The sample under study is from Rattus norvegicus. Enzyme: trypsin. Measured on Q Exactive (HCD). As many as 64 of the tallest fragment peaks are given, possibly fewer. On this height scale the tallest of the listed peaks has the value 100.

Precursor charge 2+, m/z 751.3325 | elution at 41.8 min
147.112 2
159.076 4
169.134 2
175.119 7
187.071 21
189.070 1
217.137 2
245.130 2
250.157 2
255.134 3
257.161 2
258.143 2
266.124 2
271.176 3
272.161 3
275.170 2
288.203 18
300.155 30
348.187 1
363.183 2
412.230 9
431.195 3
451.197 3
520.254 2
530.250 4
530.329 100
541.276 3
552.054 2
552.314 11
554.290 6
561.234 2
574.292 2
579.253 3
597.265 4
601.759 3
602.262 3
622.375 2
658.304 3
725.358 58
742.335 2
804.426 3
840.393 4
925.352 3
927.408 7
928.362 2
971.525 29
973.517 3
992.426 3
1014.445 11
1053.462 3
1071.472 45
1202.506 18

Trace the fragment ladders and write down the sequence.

The precursor at m/z 751.3325 with charge 2+ has a neutral mass of 1500.650 Da.

y ladder, starting at 19.018 for water plus a proton, read from the C-terminus:
y1 147.112: +128.094 = K
y2 275.170: +128.058 = Q
y3 412.230: +137.060 = H
y4 541.276: +129.046 = E
y6 725.358: +184.082 = a gap (could be P + S, in either order)
y7 840.393: +115.035 = D
y8 927.408: +87.015 = S
y9 1014.445: +87.037 = S
y10 1071.472: +57.027 = G
y11 1202.506: +131.034 = M
Going from the last y ion to the whole peptide (MH+): 299.15 = a gap (could be L/I + W, in either order)

b series, read from the N-terminus, starting from a proton (1.007):
b(n) 187.071: +186.064 = a gap (could be W, or A + D, or E + G, in either order)
b(n) 300.155: +113.084 = L/I
b(n) 431.195: +131.040 = M

Result: {186.064}LMGSSD{184.082}EHQK, incomplete where a mass is shown. Read L as L or I.

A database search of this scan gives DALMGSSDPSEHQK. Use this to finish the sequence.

186.064 Da is DA, whose residues add up to 186.064.
184.082 Da is PS, whose residues add up to 184.085.
Calculated mass 1500.651 Da; observed 1500.650 Da.

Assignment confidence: high
Identified fragments:
- 147.112: y1
- 275.170: y2
- 412.230: y3
- 541.276: y4
- 725.358: y6
- 840.393: y7
- 927.408: y8
- 1014.445: y9
- 1071.472: y10
- 1202.506: y11
- 601.759: y11^2
- 658.304: y12^2
- 187.071: b2
- 300.155: b3
- 431.195: b4
- 257.161: y2-H2O
- 258.143: y2-NH3
- 1053.462: y10-H2O
- 159.076: a2
- 272.161: a3
- 742.335: prec-H2O^2
- 189.070: internal-MG
- 217.137: internal-LM-CO
- 245.130: internal-LM
- 266.124: internal-HQ
- 579.253: internal-PSEHQ
- 602.262: y11^2+i